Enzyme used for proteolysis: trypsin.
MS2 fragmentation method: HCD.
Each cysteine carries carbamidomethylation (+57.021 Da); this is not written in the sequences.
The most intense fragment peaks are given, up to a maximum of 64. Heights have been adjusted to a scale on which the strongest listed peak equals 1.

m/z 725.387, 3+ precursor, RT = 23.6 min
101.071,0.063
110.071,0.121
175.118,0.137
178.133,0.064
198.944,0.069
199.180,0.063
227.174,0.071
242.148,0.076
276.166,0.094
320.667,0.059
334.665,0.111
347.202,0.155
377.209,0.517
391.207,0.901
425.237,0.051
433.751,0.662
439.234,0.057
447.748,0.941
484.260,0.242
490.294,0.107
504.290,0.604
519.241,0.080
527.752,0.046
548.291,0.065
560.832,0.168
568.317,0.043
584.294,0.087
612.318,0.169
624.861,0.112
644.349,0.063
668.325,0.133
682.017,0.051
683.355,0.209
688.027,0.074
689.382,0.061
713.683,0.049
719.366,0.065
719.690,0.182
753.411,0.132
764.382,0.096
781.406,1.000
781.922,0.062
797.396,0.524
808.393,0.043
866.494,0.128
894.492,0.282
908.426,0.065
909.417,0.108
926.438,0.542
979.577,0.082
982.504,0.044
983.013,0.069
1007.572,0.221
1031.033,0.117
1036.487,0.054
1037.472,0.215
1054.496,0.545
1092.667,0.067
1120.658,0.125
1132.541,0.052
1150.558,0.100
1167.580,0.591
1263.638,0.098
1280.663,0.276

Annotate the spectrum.
175.12	y1 +R
276.17	y2 +T
347.20	y3 +A
484.26	y4 +H
612.32	y5 +Q
683.36	y6 +A
797.40	y7 +N
926.44	y8 +E
1054.50	y9 +Q
527.75	y9++
1167.58	y10 +L
584.29	y10++
1280.66	y11 +I
982.50	y16++
1031.03	y17++ +P
644.35	b5
781.41	b6 +H
391.21	b6++
894.49	b7 +I
447.75	b7++
1007.57	b8 +I
504.29	b8++
1120.66	b9 +L
560.83	b9++
624.86	b10++ +Q
689.38	b11++ +E
781.92	b13++ +NA
908.43	y8-H2O
909.42	y8-NH3
1036.49	y9-H2O
1037.47	y9-NH3
519.24	y9-NH3++
1150.56	y10-NH3
1263.64	y11-NH3
764.38	b6-NH3
439.23	b7-NH3++
753.41	a6
866.49	a7
979.58	a8
1092.67	a9
199.18	int. II-CO
227.17	int. II
242.15	int. LQ
668.33	int. PYRNH
101.07	Q immonium
110.07	H immonium
983.01	y16++ 13C

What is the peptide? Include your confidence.
  LPYRNHIILQENAQHATR	99%

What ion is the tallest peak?
m/z 781.406 is due to b6, that is, the first 6 residues (LPYRNH), charge 1+.

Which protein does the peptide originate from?
CWF19-like protein 1 (CWF19L1, Q69YN2), residues 205 to 222.

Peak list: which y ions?
y1, y2, y3, y4, y5, y6, y7, y8, y9, y10, y11, y16 and y17.

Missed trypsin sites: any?
Cleavage was missed after R4, for a total of 1.